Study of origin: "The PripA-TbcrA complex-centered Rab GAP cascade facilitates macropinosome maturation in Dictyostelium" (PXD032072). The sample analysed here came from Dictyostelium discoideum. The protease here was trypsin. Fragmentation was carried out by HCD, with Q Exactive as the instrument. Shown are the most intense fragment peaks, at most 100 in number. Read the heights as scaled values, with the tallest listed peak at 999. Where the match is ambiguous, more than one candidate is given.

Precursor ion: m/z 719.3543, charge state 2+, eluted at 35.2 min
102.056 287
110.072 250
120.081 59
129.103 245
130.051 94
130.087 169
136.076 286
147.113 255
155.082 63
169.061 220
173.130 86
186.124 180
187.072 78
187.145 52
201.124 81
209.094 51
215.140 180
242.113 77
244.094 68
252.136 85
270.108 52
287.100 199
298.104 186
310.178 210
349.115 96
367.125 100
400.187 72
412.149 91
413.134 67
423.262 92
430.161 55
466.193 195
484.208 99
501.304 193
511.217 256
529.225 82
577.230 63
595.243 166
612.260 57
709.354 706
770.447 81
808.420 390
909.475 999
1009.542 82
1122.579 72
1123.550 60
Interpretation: EGENVTVGNDLYK (prob. 99%)
Mods: none | Monoisotopic mass: 1436.6783 Da | Error: +10.9 ppm | Backbone bonds with an ion: 9 of 12 | From protein: Dihydrolipoyllysine-residue succinyltransferase component of 2-oxoglutarate dehydrogenase complex, mitochondrial (odhB, Q869Y7) | Taxon: Dictyostelium discoideum | Stretches of unproven order: E1-G2, G8-D10
Peaks accounted for: y1 at 147.11, y2 at 310.18, y3 at 423.26, y6 at 709.35, y7 at 808.42, y8 at 909.48, y10 at 1122.58, b2 at 187.07, b4 at 430.16, b5 at 529.23, y1-H2O at 129.10, y1-NH3 at 130.09, b2-H2O at 169.06, b3-H2O at 298.10, b4-H2O at 412.15, b4-NH3 at 413.13, b5-H2O at 511.22, b6-H2O at 612.26, a1 at 102.06, internal VT-CO at 173.13, internal VT at 201.12, internal EN at 244.09, internal GND at 287.10, internal GENV at 400.19, Imm-Y at 136.08